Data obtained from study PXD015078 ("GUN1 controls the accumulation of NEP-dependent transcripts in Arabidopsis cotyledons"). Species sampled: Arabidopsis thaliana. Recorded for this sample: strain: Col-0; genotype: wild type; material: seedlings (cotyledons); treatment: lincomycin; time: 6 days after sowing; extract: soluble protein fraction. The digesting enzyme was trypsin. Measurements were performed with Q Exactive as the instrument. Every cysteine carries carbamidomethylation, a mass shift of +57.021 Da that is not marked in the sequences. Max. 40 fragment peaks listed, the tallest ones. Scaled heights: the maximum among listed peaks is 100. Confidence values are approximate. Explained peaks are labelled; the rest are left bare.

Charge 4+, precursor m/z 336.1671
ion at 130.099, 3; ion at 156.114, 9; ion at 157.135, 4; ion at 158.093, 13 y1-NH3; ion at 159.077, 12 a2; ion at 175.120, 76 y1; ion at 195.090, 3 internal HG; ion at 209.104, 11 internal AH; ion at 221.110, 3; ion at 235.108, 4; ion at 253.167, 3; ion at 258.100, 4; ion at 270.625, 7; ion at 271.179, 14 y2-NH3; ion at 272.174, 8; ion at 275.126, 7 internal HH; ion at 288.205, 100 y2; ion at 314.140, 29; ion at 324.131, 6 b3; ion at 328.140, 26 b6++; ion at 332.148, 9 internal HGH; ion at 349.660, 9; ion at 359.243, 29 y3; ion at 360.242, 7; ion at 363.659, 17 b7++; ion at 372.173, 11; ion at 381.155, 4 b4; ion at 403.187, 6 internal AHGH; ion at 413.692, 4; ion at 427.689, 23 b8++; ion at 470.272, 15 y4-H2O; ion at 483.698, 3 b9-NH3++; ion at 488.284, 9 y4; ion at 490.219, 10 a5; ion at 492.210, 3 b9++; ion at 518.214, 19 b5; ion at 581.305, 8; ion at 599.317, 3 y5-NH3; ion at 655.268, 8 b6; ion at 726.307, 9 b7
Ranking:
1) DAHGHHAQEALR (0.99)
Monoisotopic mass: 1340.6334 Da
Backbone bonds with an ion: 9 of 11
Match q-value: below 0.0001
Residues whose order the peaks leave open: D1-H3